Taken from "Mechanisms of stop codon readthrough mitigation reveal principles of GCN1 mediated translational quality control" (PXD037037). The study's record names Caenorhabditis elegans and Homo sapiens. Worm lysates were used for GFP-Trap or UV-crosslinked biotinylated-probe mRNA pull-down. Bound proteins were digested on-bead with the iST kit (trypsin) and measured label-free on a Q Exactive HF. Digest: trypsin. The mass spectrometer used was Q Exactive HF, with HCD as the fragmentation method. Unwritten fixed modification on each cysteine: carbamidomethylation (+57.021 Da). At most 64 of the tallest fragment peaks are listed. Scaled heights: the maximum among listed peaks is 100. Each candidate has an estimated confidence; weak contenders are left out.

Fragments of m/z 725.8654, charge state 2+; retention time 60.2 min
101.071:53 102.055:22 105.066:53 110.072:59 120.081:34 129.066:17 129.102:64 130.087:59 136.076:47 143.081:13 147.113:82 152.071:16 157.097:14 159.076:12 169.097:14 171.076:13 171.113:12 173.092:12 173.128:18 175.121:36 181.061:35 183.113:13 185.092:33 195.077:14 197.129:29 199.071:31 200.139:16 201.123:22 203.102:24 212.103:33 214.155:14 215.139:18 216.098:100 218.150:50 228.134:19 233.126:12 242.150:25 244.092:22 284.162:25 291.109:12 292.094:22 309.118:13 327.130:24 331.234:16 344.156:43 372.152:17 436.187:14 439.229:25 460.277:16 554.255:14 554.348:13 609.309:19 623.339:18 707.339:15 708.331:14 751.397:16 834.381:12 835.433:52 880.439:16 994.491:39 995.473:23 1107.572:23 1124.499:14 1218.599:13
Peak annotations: 101.071: imm Q, 102.055: imm E, 129.102: y1-H2O, 130.087: y1-NH3, 136.076: imm Y, 147.113: y1, 199.071: b2-NH3, 200.139: y2-H2O, 201.123: y2-NH3, 216.098: b2, 218.150: y2, 327.130: b3-NH3, 331.234: y3, 344.156: b3, 372.152: internal NEQ, 439.229: b4-H2O, 460.277: y4, 554.255: b5-NH3, 609.309: y10-H2O++, 623.339: y5, 751.397: y6, 880.439: y7, 994.491: y8, 1107.572: y9, 1218.599: y10-NH3
Ranked matches: {"SQQLNEQYEIAK": "very high"}
Mods: none
Chemical formula: C62H99N17O23
Error: +4.3 ppm
Matched intensity: 50%
Source protein: B box-type domain-containing protein (nhl-2, Q19818)
Protein's organism: Caenorhabditis elegans
Observed mass: 1449.716 Da